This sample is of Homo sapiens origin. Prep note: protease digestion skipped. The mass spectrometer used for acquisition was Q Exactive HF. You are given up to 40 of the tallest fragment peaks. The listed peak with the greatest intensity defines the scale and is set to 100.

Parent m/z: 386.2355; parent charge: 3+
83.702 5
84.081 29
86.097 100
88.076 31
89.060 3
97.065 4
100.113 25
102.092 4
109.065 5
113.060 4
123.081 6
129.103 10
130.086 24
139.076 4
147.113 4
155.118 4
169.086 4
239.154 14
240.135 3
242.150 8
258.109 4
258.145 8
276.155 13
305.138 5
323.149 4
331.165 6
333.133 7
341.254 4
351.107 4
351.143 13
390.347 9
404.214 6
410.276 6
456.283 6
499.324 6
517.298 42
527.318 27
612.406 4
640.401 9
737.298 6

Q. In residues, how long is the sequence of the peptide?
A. It contains 10 residues.

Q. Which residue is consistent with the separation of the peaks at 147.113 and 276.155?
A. Observed 129.042, residue mass 129.043, matched to glutamate (E).

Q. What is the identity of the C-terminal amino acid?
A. K = lysine.

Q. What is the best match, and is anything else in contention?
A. KVLDAIIQEK [0.99]

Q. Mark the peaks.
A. 86.097 (Imm-L/I); 517.298 (y4+); 84.081 (Imm-K-NH3); 527.318 (b5+); 130.086 (y1-NH3+); 276.155 (y2+); 129.103 (y1-H2O+); 640.401 (b6+); 258.145 (y2-H2O+); 242.150 (internal IQ); 456.283 (b4+); 404.214 (y3+); 499.324 (a5+); 258.109 (internal QE); 147.113 (y1+); 612.406 (a6+); 341.254 (b3+)

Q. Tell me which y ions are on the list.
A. y1, y2, y3 and y4.

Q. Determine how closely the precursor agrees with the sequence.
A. Expected m/z 386.2361; deviation -1.4 ppm.

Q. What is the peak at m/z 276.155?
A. m/z 276.155 corresponds to y2+, i.e. the last 2 residues (EK), charge 1+.

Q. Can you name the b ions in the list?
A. b3, b4, b5 and b6.